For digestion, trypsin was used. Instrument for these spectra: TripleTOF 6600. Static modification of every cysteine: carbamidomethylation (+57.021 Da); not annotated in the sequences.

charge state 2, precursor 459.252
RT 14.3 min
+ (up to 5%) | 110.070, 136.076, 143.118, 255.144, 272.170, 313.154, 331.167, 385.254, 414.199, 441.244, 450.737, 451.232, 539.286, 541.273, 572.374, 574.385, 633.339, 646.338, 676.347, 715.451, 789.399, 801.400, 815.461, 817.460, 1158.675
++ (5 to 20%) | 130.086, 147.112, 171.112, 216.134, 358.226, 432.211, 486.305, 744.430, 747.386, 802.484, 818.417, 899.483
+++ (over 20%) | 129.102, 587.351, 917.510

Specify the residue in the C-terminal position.
That is lysine (K).

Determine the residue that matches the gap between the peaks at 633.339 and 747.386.
Observed 114.047, residue mass 114.043, matched to asparagine (N).

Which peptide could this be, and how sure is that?
VANQQVMK
Match confidence: strong

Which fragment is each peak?
y1-H2O at 129.102; y1-NH3 at 130.086; a2 at 143.118; y1 at 147.112; b2 at 171.112; precursor-NH3^2 at 450.737; b5 at 541.273; y5 at 633.339; y6 at 747.386; y7-NH3 at 801.400; y7 at 818.417

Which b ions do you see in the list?
b2 and b5.

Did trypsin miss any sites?
The peptide contains none.

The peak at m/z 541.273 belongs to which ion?
The identity of the m/z 541.273 peak is b5: the first 5 residues (VANQQ), charge 1+.

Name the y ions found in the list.
y1, y5, y6 and y7.